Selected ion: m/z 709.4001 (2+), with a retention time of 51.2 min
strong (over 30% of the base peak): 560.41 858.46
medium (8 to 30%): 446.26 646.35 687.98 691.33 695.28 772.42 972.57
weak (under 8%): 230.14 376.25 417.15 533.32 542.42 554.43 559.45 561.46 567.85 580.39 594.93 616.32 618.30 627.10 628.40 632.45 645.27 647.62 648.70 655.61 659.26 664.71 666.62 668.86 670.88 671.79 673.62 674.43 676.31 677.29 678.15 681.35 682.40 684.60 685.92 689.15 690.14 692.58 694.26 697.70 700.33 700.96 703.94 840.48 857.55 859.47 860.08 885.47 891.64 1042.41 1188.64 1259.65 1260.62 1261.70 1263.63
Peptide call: (+229.16)-TDSLPDPSK(+229.16)
Estimated probability: 99%
Other candidates: none
Modifications: a TMT 6/10/11-plex tag on the N-terminus and a TMT 6/10/11-plex tag on K9
Molecular formula: C56[13C]8H106N12[15N]2O21
Theoretical neutral mass: 1416.7866 Da
Precursor mass error: -0.7 ppm
Explained intensity: 66%
Bond coverage: 5 of 8
From protein: Circadian locomoter output cycles protein kaput (CLOCK, O15516)
Position in protein: 834-842
Species: Homo sapiens
Precursor neutral mass: 1416.786 Da
Order not fixed by the main ion series: T1-D2, P5-D6, P7-S8
Peak annotations: y(1) (376.25) | b(2) (446.26) | b(3) (533.32) | y(3) (560.41) | y(3)+i (561.46) | b(4)-H2O (628.40) | b(4) (646.35) | y(5) (772.42) | b(6)-H2O (840.48) | b(6) (858.46) | b(6)+i (859.47) | y(6) (885.47) | y(7) (972.57)

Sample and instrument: The sample analysed here came from Homo sapiens. Sample details: fraction: 17. The peptides result from digestion with trypsin. Fragment spectra were generated by CID and measured on Orbitrap Fusion Lumos. Fragment masses are of low resolution, good to about 0.5 m/z.